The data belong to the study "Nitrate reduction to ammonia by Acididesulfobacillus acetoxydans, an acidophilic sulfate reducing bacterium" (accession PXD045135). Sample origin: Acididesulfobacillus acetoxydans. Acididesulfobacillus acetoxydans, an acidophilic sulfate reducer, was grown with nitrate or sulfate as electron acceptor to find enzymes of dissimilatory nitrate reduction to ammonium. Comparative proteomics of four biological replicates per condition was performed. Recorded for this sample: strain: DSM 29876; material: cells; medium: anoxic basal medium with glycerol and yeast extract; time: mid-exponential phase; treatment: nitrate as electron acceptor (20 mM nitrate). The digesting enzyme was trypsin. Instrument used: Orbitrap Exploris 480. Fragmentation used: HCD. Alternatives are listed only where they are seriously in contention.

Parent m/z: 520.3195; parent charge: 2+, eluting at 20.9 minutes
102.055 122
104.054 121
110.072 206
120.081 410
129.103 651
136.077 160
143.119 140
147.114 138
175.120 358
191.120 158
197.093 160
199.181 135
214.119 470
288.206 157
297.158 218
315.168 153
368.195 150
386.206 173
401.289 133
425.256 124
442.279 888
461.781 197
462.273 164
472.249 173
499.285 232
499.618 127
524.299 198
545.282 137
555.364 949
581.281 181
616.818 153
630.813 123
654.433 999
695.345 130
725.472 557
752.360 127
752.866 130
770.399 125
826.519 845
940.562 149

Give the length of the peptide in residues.
10 residues in total.

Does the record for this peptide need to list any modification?
No, nothing to report.

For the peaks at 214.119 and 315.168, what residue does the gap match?
The observed gap, 101.049, agrees with the residue mass of threonine (T), 101.048.

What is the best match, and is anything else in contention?
VNTAVLPLGR
Estimated confidence: high, 99%
Runners-up: n/a

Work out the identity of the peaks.
654.43 is y6, 555.36 is y5, 442.28 is y4, 826.52 is y8, 725.47 is y7, 214.12 is b2, 175.12 is y1, 297.16 is b3-H2O, 461.78 is y9-H2O^2, 386.21 is b4, 462.27 is y9-NH3^2, 197.09 is b2-NH3, 315.17 is b3, 368.20 is b4-H2O, 940.56 is y9, 425.26 is y4-NH3

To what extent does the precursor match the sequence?
The error is +5.6 ppm, given a calculated m/z of 520.3166.